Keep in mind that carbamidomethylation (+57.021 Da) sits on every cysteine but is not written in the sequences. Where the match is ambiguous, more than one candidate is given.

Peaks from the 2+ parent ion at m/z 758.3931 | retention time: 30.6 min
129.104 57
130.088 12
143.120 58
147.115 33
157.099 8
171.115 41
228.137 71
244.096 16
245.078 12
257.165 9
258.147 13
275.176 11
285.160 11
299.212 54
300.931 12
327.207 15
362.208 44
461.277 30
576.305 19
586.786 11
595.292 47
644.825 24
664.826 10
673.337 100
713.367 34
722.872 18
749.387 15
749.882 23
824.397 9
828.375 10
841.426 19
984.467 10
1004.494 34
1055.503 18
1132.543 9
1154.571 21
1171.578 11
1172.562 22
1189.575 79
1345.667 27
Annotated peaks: 147.115 = y1; 275.176 = y2; 362.208 = y3; 461.277 = y4; 576.305 = y5; 713.367 = y6; 841.426 = y7; 1004.494 = y8; 1132.543 = y9; 1189.575 = y10; 595.292 = y10^2; 644.825 = y11^2; 1345.667 = y12; 673.337 = y12^2; 722.872 = y13^2; 171.115 = b2; 228.137 = b3; 327.207 = b4; 1055.503 = b10; 1154.571 = b11; 129.104 = y1-H2O; 130.088 = y1-NH3; 257.165 = y2-H2O; 258.147 = y2-NH3; 824.397 = y7-NH3; 664.826 = y12-NH3^2; 143.120 = a2; 299.212 = a4; 749.387 = prec-H2O^2; 749.882 = prec-NH3^2; 157.099 = int VG; 285.160 = int VGQ
Interpretation: AVGVGQYQHDVSQK (99%)
Modifications: none; Elemental formula: C65H102N20O22; Calculated mass: 1514.7478 Da; Error: +15.8 ppm; Neutral mass: 1514.772 Da; Residues whose order the peaks leave open: none

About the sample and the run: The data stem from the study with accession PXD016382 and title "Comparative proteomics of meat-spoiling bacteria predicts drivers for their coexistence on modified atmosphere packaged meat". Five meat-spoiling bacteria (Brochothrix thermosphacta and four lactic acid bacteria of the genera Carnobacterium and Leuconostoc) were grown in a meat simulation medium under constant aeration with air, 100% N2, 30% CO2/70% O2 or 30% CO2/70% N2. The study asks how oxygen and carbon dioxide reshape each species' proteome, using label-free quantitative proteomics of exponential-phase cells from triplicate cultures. Experimental condition: material: bacterial cells; medium: meat simulation medium; time: exponential growth phase. The protease here was trypsin. Instrument: Q Exactive HF-X, HCD.